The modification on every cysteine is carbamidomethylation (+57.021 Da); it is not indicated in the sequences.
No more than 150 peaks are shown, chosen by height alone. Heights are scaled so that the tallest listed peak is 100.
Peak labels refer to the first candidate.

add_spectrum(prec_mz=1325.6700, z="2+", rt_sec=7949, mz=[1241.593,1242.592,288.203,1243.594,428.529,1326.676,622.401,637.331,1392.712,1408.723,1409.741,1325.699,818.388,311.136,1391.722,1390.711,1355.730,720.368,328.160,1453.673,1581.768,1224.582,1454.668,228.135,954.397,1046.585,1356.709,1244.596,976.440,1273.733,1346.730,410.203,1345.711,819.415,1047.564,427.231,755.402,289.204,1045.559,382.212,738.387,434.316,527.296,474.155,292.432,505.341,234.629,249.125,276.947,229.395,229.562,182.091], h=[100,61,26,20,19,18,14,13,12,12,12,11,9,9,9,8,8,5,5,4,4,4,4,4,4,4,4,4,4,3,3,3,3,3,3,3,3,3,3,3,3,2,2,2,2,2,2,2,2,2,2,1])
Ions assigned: 182.091 [b2-18]; 228.135 [int(QV)]; 288.203 [y2]; 289.204 [y2+i]; 311.136 [b3-17]; 328.160 [b3]; 410.203 [b4-17]; 427.231 [b4]; 637.331 [b6-17]; 738.387 [b7-17]; 755.402 [b7]; 818.388 [y7]; 976.440 [y9]; 1224.582 [y12-17]; 1241.593 [y12]; 1242.592 [y12+i]; 1243.594 [y12+2i]; 1244.596 [y12+3i]; 1390.711 [b13-18]; 1391.722 [b13-17]; 1408.723 [b13]; 1453.673 [y14]; 1454.668 [y14+i]; 1581.768 [y15]
Proposed peptide: QAQVNLTVVDKPDPPAGTPCASDIR via the M+1 peak
Confidence: good, 90%
Mods: only the fixed ones
Chemical formula: C112H185N33O39S
Explained intensity: 67%
Cleavages seen: 9 of 24
From protein: Myosin light chain kinase, smooth muscle (MYLK, Q15746)
Residues whose order the peaks leave open: Q1-Q3, N5-T7, V8-D10, P12-D13, P14-A16, G17-T18, P19-D23, I24-R25

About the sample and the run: This one is from Homo sapiens. Recorded for this sample: material: eutopic endometrial stromal cells; method: SILAC spike-in standard, Q Exactive LC-MS/MS. The enzyme used for digestion was trypsin. Note that fragmentation was by HCD.